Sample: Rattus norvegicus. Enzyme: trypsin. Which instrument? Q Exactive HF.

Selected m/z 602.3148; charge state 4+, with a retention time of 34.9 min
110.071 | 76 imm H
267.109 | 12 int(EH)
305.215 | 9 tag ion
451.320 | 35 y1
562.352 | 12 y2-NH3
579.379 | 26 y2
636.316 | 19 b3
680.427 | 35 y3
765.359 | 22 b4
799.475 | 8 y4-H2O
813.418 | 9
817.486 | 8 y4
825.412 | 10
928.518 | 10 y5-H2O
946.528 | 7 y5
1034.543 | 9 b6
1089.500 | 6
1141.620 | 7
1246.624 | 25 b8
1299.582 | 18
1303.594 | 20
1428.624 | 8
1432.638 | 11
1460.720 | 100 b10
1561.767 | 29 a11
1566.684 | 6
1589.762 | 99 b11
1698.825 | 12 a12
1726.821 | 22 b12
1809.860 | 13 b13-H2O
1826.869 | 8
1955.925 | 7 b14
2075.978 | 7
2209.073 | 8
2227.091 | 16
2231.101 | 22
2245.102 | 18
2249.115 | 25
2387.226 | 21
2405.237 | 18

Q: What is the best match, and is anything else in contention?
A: [TMTpro]-SEDELRPDVDEHTQK[TMTpro], almost certain

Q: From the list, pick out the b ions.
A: b3, b4, b6, b8, b10, b11, b12 and b14.

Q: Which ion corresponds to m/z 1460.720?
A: At m/z 1460.720: b10, corresponding to the first 10 residues (SEDELRPDVD), charge 1+.